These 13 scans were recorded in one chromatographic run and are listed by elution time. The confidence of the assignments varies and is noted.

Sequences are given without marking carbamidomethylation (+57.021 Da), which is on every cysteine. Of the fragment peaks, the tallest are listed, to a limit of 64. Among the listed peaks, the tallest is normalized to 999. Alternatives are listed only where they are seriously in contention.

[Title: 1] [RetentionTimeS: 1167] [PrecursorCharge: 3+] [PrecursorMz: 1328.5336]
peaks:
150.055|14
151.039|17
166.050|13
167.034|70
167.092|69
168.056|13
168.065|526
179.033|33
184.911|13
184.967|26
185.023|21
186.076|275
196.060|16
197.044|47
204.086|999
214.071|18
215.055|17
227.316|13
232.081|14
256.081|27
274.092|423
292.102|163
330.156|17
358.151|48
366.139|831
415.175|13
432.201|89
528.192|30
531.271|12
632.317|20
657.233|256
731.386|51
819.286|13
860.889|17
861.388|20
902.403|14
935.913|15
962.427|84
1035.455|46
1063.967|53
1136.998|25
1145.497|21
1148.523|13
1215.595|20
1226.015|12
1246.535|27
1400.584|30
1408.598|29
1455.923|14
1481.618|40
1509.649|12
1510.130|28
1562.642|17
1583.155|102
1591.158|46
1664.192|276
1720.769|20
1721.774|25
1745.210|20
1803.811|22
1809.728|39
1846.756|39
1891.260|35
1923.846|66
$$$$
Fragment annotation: nothing assigned
Putative peptide: no reliable match

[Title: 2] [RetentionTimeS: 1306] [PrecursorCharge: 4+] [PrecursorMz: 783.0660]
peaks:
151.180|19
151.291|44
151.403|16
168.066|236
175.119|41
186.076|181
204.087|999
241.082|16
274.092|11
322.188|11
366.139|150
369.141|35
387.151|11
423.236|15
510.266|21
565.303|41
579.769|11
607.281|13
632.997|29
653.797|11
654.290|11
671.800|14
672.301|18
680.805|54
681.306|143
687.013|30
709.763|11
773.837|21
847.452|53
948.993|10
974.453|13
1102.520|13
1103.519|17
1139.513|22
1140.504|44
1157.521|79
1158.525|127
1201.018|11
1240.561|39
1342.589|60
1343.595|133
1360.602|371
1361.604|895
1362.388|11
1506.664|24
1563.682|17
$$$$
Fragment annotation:
  175.119 y1 +R
  322.188 y2 +F
  423.236 y3 +T
  510.266 y4 +S
  387.151 b3 +EEQ
  607.281 y5-17
  241.082 b2-18
  369.141 b3-18
  168.066 HexNAc-2H2O
  186.076 HexNAc-H2O
  204.087 HexNAc
  366.139 HexHexNAc
  680.805 Y1^2
  1157.521 Y0
  1360.602 Y1
  1506.664 Y1+Fuc
  1563.682 Y2
Putative peptide: EEQFN(HexNAc5Hex5Fuc1)STFR
P(correct): 90%
Theoretical neutral mass: 3128.2338 Da

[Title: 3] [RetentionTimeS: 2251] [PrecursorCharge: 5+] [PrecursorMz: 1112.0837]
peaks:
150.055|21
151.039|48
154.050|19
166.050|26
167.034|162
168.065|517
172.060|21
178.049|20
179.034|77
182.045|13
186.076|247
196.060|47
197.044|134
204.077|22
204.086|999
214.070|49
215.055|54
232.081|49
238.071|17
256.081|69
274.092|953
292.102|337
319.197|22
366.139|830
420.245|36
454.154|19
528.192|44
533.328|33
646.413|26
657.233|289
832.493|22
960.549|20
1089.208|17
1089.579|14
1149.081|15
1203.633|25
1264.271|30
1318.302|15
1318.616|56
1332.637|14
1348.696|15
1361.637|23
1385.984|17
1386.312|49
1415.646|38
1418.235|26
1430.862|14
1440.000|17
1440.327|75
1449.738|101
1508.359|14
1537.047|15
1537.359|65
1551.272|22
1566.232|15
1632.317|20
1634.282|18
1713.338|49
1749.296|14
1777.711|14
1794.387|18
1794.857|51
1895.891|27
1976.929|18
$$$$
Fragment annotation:
  319.197 y3 +TAK
  420.245 y4 +T
  533.328 y5 +L
  646.413 y6 +L
  832.493 y7 +W
  960.549 y8 +Q
  1203.633 y10 +NE
  168.065 HexNAc-2H2O
  186.076 HexNAc-H2O
  204.086 HexNAc
  274.092 NeuAc-H2O
  292.102 NeuAc
  366.139 HexHexNAc
  528.192 Hex2HexNAc
  657.233 HexHexNAcNeuAc
  1449.738 Y1^2
  1551.272 Y2^2
  1713.338 Y4^2
Putative peptide: M(ox)VSHHN(HexNAc5Hex6NeuAc3)LTTGATLINEQWLLTTAK
P(correct): 90%
Theoretical neutral mass: 5555.3800 Da

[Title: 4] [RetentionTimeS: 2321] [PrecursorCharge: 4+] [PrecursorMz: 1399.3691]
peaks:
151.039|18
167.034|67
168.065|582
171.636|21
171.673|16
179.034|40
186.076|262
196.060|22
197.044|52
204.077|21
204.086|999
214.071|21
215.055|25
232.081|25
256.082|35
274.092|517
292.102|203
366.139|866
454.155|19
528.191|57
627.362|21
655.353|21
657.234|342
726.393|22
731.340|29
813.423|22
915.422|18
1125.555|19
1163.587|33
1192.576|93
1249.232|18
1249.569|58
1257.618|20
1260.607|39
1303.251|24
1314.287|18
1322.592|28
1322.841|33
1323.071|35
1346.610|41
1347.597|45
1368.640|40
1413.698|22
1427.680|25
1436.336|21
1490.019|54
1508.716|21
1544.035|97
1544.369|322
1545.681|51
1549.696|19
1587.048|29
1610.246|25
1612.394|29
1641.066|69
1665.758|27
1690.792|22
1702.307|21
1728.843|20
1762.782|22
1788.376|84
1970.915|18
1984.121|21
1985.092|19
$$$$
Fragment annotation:
  731.340 y6
  915.422 y8 +PS
  1257.618 y10 +WR
  1413.698 y12 +GV
  655.353 b6
  726.393 b7 +A
  813.423 b8 +S
  627.362 a6
  168.065 HexNAc-2H2O
  186.076 HexNAc-H2O
  204.086 HexNAc
  274.092 NeuAc-H2O
  292.102 NeuAc
  366.139 HexHexNAc
  528.191 Hex2HexNAc
  657.234 HexHexNAcNeuAc
  1192.576 Y1^3
  1314.287 Y3^3
  1788.376 Y1^2
  1970.915 Y3^2
Putative peptide: FSLLGHASISCTVENETIGVWRPSPPTCEK with an N-glycan of about 2222 Da, composition not settled
P(correct): 90%

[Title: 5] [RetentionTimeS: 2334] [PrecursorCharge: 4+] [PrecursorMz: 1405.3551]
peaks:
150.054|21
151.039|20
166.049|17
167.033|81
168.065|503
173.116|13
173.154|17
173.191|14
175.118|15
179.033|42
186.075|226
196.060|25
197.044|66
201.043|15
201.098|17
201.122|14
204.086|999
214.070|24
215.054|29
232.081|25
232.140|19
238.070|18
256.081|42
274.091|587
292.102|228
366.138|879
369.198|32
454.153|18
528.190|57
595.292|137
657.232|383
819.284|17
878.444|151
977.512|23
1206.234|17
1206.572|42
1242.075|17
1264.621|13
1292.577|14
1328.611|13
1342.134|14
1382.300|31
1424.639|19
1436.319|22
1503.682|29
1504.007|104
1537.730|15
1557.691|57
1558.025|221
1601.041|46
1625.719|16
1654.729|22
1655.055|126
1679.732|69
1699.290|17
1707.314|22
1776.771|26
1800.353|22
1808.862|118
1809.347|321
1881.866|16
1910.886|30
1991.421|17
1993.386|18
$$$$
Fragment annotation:
  175.118 y1 +R
  232.140 y2 +G
  369.198 y3 +H
  595.292 y5 +PE
  878.444 y8 +PSV
  977.512 y9 +V
  1264.621 y12 +GTE
  1424.639 y13 +C
  1537.730 y14 +L
  1881.866 y17 +SQE
  201.122 b2 +SL
  168.065 HexNAc-2H2O
  186.075 HexNAc-H2O
  204.086 HexNAc
  274.091 NeuAc-H2O
  292.102 NeuAc
  366.138 HexHexNAc
  528.190 Hex2HexNAc
  657.232 HexHexNAcNeuAc
  1206.234 Y1^3
  1707.314 Y0^2
  1808.862 Y1^2
  1991.421 Y3^2
  1206.572 Y1^3 iso1
Putative peptide: SLGNVNFTVSAEALESQELCGTEVPSVPEHGR, glycosylated (about 2205 Da of glycan, composition uncertain)
P(correct): 90%

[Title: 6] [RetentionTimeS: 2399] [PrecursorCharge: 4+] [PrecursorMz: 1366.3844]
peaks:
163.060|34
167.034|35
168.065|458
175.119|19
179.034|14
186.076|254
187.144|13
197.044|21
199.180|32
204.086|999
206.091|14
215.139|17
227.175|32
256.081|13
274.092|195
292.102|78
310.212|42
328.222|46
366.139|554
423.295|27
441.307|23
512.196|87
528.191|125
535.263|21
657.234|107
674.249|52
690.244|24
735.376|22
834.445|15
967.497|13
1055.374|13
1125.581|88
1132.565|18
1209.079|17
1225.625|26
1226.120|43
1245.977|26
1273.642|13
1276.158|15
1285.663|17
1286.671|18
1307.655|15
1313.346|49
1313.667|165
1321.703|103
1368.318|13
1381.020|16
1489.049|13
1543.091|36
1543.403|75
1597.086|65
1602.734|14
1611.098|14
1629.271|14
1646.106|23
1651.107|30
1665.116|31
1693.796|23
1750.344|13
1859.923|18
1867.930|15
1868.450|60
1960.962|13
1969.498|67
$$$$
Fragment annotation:
  175.119 y1 +R
  535.263 y4 +SIC
  735.376 y6 +TV
  834.445 y7 +V
  1125.581 y10 +PGH
  1321.703 y12 +PV
  967.497 y17^2
  1132.565 y20^2 +CGL
  1225.625 y22^2 +SV
  227.175 b2 +II
  328.222 b3 +T
  441.307 b4 +I
  1285.663 b11
  310.212 b3-18
  423.295 b4-18
  199.180 a2
  168.065 HexNAc-2H2O
  186.076 HexNAc-H2O
  204.086 HexNAc
  366.139 HexHexNAc
  512.196 HexHexNAcFuc
  528.191 Hex2HexNAc
  1381.020 Y2^3
  1489.049 Y4^3
  1867.930 Y0^2
  1969.498 Y1^2
  187.144 int(IT-28)
  215.139 int(IT)
  1226.120 y22^2 iso1
  1286.671 b11 iso1
Putative peptide: IITILEEEMNVSVCGLYTYGKPVPGHVTVSICR, glycosylated (about 1728 Da of glycan, composition uncertain)
P(correct): 90%

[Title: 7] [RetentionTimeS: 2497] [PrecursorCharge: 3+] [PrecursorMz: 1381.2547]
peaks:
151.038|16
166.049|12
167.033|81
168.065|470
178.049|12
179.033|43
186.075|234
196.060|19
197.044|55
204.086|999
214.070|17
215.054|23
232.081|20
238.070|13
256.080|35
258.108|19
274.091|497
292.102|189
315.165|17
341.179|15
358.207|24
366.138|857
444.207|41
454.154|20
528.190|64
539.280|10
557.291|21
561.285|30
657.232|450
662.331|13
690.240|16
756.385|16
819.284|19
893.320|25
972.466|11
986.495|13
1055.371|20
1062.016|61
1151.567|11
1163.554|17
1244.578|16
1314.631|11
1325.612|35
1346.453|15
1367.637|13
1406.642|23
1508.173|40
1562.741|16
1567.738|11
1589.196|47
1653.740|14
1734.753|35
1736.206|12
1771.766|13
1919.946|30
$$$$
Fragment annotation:
  358.207 y3 +PNK
  315.165 b3 +SVQ
  444.207 b4 +E
  557.291 b5 +I
  756.385 b7 +QA
  1151.567 b10 +TFF
  1314.631 b11 +Y
  1562.741 b13 +FT
  341.179 y3-17
  539.280 b5-18
  986.495 b9-18
  168.065 HexNAc-2H2O
  186.075 HexNAc-H2O
  204.086 HexNAc
  274.091 NeuAc-H2O
  292.102 NeuAc
  366.138 HexHexNAc
  528.190 Hex2HexNAc
  657.232 HexHexNAcNeuAc
  1062.016 Y1^2
  1163.554 Y2^2
  1244.578 Y3^2
  1325.612 Y4^2
  1406.642 Y5^2
  1919.946 Y0
  258.108 int(QE)
Putative peptide: SVQEIQATFFYFTPNK plus an N-glycan near 2222 Da; its composition is open
P(correct): 90%

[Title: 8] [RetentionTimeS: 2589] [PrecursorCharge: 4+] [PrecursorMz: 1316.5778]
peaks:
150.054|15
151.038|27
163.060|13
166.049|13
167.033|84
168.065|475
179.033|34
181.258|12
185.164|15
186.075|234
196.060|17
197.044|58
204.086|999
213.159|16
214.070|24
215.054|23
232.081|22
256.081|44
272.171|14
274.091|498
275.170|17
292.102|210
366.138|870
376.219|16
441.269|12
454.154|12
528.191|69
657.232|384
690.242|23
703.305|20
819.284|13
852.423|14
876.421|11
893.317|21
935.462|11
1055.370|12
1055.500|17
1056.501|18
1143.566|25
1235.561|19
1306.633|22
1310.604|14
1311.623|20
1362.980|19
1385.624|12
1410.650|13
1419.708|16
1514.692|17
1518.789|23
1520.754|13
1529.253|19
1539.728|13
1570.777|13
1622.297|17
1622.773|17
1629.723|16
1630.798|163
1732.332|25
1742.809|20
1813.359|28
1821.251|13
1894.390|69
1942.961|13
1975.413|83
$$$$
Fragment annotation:
  275.170 y3 +GAK
  376.219 y4 +T
  852.423 y9
  1311.623 y14
  1539.728 y16 +LD
  213.159 b2 +IV
  441.269 b4 +LD
  1143.566 b11
  1306.633 b12 +Y
  1419.708 b13 +L
  1518.789 b14 +V
  185.164 a2
  168.065 HexNAc-2H2O
  186.075 HexNAc-H2O
  204.086 HexNAc
  274.091 NeuAc-H2O
  292.102 NeuAc
  366.138 HexHexNAc
  528.191 Hex2HexNAc
  657.232 HexHexNAcNeuAc
  1529.253 Y0^2
  1630.798 Y1^2
  1732.332 Y2^2
  1813.359 Y3^2
  1894.390 Y4^2
  1975.413 Y5^2
Putative peptide: IVLDPSGSM(ox)NIYLVLDGSDSIGASN(HexNAc4Hex5NeuAc2)FTGAK at M+1
P(correct): 90%
Theoretical neutral mass: 5261.2737 Da

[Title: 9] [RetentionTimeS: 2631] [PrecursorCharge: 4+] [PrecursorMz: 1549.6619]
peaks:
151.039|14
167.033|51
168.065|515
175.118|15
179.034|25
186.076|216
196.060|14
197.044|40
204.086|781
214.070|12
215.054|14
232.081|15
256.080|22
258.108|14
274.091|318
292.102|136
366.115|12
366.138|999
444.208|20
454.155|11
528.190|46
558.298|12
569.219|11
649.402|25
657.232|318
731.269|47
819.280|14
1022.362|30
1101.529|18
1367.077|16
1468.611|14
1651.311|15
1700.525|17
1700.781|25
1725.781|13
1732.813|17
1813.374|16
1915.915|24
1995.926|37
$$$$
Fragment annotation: nothing assigned
Putative peptide: not identified

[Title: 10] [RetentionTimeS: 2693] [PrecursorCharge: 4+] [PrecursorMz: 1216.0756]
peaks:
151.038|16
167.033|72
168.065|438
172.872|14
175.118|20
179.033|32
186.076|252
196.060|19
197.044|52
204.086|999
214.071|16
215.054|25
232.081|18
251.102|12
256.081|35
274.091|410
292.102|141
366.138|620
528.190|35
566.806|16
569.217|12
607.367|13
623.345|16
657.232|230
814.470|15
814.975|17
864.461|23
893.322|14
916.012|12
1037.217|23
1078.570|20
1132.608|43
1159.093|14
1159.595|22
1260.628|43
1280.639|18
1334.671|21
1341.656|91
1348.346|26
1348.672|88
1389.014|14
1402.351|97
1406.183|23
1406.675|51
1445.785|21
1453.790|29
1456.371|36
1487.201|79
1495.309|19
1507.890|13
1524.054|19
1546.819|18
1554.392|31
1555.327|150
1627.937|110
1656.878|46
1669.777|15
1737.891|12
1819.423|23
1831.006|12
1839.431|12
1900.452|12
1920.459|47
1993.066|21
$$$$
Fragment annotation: nothing assigned
Putative peptide: not identified

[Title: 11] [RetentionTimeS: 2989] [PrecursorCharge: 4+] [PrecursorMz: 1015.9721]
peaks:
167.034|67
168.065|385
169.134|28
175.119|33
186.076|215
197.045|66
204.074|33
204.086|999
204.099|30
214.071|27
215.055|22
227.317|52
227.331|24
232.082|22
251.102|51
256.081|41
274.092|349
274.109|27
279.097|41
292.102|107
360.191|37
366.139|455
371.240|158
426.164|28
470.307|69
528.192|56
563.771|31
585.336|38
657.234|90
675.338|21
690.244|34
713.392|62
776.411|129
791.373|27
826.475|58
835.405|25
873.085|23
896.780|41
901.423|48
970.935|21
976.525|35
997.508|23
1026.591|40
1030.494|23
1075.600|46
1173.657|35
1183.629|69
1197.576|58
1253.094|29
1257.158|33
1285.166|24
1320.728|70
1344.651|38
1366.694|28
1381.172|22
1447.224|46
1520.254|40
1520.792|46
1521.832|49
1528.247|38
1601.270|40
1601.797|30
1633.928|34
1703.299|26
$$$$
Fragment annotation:
  175.119 y1 +R
  371.240 y3 +PV
  470.307 y4 +V
  585.336 y5 +D
  713.392 y6 +Q
  826.475 y7 +L
  1026.591 y9 +TV
  1173.657 y10 +F
  1320.728 y11 +F
  1633.928 y14 +LSL
  168.065 HexNAc-2H2O
  186.076 HexNAc-H2O
  204.086 HexNAc
  274.092 NeuAc-H2O
  292.102 NeuAc
  366.139 HexHexNAc
  528.192 Hex2HexNAc
  657.234 HexHexNAcNeuAc
  1183.629 Y1^2
  1285.166 Y2^2
  1447.224 Y4^2
  1528.247 Y5^2
Putative peptide: VSNQTLSLFFTVLQDVPVR plus an N-glycan near 1898 Da; its composition is open
P(correct): 90%

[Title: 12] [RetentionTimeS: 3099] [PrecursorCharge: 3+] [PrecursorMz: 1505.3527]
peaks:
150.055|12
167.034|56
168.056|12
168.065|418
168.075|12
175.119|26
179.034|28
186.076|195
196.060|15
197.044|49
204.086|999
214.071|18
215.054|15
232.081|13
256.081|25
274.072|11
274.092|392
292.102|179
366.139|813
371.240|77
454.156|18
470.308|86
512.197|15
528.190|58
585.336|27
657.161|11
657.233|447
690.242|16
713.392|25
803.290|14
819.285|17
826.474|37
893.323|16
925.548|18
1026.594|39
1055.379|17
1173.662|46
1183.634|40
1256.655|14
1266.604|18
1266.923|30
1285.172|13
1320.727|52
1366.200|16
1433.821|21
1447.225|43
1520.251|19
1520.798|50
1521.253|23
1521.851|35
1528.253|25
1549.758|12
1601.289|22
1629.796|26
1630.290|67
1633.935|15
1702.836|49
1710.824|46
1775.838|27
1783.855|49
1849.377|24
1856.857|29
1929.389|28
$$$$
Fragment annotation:
  175.119 y1 +R
  371.240 y3 +PV
  470.308 y4 +V
  585.336 y5 +D
  713.392 y6 +Q
  826.474 y7 +L
  925.548 y8 +V
  1026.594 y9 +T
  1173.662 y10 +F
  1320.727 y11 +F
  1433.821 y12 +L
  1633.935 y14 +LS
  168.065 HexNAc-2H2O
  186.076 HexNAc-H2O
  204.086 HexNAc
  274.092 NeuAc-H2O
  292.102 NeuAc
  366.139 HexHexNAc
  512.197 HexHexNAcFuc
  528.190 Hex2HexNAc
  657.233 HexHexNAcNeuAc
  1183.634 Y1^2
  1256.655 Y1+Fuc^2
  1285.172 Y2^2
  1366.200 Y3^2
  1447.225 Y4^2
  1528.253 Y5^2
Putative peptide: VSNQTLSLFFTVLQDVPVR, glycosylated (about 2351 Da of glycan, composition uncertain)
P(correct): 90%

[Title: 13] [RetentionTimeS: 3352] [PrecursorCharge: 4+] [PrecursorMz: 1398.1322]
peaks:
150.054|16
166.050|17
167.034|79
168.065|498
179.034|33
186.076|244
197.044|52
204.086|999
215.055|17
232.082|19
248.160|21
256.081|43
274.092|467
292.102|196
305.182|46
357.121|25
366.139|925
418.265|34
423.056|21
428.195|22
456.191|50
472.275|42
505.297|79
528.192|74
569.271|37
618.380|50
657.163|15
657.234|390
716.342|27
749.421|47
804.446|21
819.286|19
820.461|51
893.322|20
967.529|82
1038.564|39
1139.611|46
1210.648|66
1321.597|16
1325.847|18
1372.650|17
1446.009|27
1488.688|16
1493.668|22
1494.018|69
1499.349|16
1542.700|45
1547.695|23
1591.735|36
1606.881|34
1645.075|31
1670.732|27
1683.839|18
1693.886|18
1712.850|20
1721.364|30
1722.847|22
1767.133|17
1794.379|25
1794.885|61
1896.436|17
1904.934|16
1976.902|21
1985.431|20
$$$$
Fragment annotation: nothing assigned
Putative peptide: not identified

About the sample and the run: Experimental condition: material: plasma. Proteolysis: trypsin. Note that fragmentation was by HCD.